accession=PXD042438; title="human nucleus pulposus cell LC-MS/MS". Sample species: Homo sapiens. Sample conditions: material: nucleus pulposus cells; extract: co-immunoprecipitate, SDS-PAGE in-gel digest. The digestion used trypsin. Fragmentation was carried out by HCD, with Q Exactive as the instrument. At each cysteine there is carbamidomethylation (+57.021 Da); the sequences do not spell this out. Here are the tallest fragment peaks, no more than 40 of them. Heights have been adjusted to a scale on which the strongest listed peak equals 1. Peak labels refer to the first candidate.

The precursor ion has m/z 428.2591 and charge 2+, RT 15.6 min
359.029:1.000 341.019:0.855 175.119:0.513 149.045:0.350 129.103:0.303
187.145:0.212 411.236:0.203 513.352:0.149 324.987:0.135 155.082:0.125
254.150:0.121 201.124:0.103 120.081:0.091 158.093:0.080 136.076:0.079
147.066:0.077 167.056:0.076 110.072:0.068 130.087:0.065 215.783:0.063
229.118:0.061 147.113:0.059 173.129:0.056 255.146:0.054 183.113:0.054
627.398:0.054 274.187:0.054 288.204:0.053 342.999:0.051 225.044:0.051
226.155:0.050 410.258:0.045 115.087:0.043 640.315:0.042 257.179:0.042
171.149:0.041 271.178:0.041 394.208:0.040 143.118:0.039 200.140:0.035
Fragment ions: 158.093 -> y1-NH3; 175.119 -> y1; 201.124 -> a2; 229.118 -> b2; 257.179 -> y4^2; 271.178 -> y2-NH3; 288.204 -> y2; 513.352 -> y4; 627.398 -> y5
Best hit: IDNPKLR
ID confidence: 0.90
Other candidates: n/a
Mods: none; Formula: C37H66N12O11; Calculated monoisotopic mass: 854.4974 Da; Intensity explained: 19%; Bonds covered: 4 of 6; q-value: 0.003; From protein: ATP-dependent RNA helicase DDX1 (DDX1, Q92499); Position in protein: 313-319; Organism: Homo sapiens; Termini: one end was not made by the enzyme; Order taken from the database: I1-D2, P4-K5